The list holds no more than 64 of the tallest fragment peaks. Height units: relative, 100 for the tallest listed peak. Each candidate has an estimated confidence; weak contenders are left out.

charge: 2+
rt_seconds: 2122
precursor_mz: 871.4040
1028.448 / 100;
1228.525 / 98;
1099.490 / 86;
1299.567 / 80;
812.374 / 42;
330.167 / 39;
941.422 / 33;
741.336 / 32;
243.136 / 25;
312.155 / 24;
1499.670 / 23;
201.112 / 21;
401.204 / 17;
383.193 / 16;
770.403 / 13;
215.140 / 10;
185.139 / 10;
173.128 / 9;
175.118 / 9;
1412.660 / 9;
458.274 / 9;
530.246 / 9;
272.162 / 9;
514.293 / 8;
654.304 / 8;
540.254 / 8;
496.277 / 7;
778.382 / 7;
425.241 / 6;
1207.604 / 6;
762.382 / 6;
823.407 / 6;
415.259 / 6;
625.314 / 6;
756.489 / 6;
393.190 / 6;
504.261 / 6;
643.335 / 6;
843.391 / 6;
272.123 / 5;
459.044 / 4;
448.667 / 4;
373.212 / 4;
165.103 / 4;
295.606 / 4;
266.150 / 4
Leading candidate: LESLAEASEASNFSMR
Conf.: near certain
PTMs: none
Molecular formula: C72H116N20O28S
Theoretical neutral mass: 1740.7989 Da
Mass error: -3.1 ppm
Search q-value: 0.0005
From protein: Probable alpha,alpha-trehalose-phosphate synthase [UDP-forming] 7 (TPS7, Q9LMI0)
Protein's organism: Arabidopsis thaliana
Neutral mass: 1740.793 Da
Order taken from the database: L1-E2, S14-M15
Explained peaks: 175.118 = y1 | 393.190 = y3 | 540.254 = y4 | 654.304 = y5 | 741.336 = y6 | 812.374 = y7 | 941.422 = y8 | 1028.448 = y9 | 1099.490 = y10 | 1228.525 = y11 | 1299.567 = y12 | 1412.660 = y13 | 1499.670 = y14 | 243.136 = b2 | 330.167 = b3 | 514.293 = b5 | 643.335 = b6 | 312.155 = b3-H2O | 425.241 = b4-H2O | 496.277 = b5-H2O | 625.314 = b6-H2O | 215.140 = a2 | 272.123 = internal-AEA | 272.162 = internal-SLA | 401.204 = internal-ESLA

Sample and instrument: The sample was sourced from Arabidopsis thaliana. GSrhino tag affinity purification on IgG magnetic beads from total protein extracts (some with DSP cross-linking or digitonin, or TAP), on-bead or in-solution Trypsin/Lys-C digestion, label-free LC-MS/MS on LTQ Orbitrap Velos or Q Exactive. Cleavage enzyme: trypsin.